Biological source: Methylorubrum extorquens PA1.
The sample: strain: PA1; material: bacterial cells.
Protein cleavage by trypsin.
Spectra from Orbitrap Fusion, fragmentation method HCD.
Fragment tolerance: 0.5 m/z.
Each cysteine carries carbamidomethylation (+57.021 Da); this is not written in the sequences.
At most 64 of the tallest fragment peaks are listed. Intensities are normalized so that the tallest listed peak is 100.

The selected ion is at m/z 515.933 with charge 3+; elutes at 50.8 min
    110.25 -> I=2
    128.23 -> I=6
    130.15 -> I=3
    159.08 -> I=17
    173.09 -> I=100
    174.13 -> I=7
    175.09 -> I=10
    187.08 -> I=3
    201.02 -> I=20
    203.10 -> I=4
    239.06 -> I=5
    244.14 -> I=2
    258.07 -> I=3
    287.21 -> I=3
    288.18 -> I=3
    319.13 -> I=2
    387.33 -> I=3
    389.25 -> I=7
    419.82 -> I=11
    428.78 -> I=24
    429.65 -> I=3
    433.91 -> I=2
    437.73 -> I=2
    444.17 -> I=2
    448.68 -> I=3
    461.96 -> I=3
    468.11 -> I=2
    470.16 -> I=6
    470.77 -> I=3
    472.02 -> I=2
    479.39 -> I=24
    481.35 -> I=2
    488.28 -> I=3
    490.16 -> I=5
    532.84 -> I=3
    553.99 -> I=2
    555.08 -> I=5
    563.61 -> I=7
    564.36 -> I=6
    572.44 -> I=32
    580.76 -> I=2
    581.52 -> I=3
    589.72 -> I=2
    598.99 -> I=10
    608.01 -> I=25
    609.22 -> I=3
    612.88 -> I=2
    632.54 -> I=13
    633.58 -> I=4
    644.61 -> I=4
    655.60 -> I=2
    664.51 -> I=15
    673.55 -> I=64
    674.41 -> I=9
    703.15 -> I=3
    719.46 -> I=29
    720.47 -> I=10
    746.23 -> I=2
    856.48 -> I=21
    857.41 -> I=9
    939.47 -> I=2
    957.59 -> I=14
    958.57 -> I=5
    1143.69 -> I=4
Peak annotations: {"173.09": "a2", "673.55": "y12^2+", "572.44": "y10^2+", "719.46": "y7", "608.01": "y11^2+", "479.39": "y9^2+", "428.78": "y8^2+", "856.48": "y8", "201.02": "b2", "159.08": "imm W", "664.51": "y12-H2O^2+", "957.59": "y9", "632.54": "y6", "419.82": "y8-H2O^2+", "720.47": "y7 13C", "598.99": "y11-H2O^2+", "175.09": "y1", "857.41": "y8 13C", "958.57": "y9 13C", "633.58": "y6 13C", "1143.69": "y10", "387.33": "y3", "488.28": "y4", "110.25": "imm H"}
Possible identities: {"SIMAWTHSGSTVLR": "confident"}
PTMs: none | Monoisotopic mass: 1544.7769 Da | Intensity explained: 77% | Bond coverage: 10 of 13 | From protein: Pyruvate kinase (pyk, A0A1S1P7P5) | Location: 372-385 | Precursor neutral mass: 1544.777 Da | Order taken from the database: S1-I2, G9-S10, V12-L13